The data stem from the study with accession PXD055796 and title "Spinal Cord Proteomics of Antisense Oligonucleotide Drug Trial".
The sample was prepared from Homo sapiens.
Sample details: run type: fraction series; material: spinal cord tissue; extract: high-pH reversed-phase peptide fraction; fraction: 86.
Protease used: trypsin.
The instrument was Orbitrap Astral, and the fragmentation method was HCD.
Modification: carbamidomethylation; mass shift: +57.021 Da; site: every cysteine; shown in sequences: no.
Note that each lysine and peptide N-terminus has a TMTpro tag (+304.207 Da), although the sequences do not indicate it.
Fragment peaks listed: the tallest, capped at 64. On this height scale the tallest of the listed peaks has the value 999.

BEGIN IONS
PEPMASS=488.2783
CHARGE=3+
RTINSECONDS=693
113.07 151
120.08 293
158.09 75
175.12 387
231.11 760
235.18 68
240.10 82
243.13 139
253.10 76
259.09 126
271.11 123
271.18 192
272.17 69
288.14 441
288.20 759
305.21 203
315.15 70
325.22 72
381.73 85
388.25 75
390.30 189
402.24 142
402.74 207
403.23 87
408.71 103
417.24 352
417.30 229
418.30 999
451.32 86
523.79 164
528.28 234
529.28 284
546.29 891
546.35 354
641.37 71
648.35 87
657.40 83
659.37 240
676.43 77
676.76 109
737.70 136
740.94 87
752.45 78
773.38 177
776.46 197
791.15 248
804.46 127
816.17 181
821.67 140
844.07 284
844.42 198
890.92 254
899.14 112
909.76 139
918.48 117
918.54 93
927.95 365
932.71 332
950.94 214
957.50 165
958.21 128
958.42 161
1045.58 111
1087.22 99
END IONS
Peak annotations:
mz,ion
175.12,y1 +R
288.20,y2 +L
417.24,y3 +E
546.29,y4 +E
659.37,y5 +L
418.30,b1 +L
546.35,b3 +AG
158.09,y1-NH3
271.18,y2-NH3
528.28,y4-H2O
641.37,y5-H2O
390.30,a1
240.10,int(AGQ[Ammonia-loss])
120.08,imm F
305.21,cleaved tag
Best hit: LAGQ[Ammonia-loss]FLEELR
Reliability: fair
Other candidates: nothing close